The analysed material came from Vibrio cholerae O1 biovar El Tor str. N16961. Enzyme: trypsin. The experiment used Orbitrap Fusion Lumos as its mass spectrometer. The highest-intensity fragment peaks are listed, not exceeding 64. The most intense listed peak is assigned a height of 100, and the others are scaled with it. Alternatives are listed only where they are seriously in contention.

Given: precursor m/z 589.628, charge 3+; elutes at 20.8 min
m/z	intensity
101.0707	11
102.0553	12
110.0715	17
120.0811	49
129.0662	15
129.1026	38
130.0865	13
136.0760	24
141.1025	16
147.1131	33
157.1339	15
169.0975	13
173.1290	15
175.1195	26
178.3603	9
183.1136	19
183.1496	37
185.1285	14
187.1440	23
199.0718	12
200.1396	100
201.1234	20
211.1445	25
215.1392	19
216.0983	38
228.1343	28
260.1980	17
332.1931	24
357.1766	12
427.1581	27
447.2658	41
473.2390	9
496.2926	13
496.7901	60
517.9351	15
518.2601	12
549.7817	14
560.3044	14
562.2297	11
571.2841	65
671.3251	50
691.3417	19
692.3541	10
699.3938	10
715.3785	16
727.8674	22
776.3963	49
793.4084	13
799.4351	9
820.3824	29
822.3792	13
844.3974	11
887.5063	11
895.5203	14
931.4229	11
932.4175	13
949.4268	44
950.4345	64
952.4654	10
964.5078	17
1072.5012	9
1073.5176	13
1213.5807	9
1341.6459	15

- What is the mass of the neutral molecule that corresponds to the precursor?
  It comes to 1765.862 Da, via (m/z − 1.00728) × 3.

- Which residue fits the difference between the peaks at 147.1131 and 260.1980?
  The separation is 113.0849, consistent with leucine or isoleucine (L/I) at residue mass 113.0841.

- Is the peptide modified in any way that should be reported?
  Nope.

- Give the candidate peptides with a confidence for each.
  {"TNPLGADFNYREELK": 0.99}

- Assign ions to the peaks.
  147.1131 [y1+] | 260.1980 [y2+] | 549.7817 [y8++] | 1213.5807 [y9+] | 1341.6459 [y11+] | 671.3251 [y11++] | 727.8674 [y12++] | 776.3963 [y13++] | 517.9351 [y13+++] | 216.0983 [b2+] | 129.1026 [y1-H2O+] | 130.0865 [y1-NH3+] | 199.0718 [b2-NH3+] | 357.1766 [internal LGAD] | 102.0553 [immonium E] | 120.0811 [immonium F] | 136.0760 [immonium Y]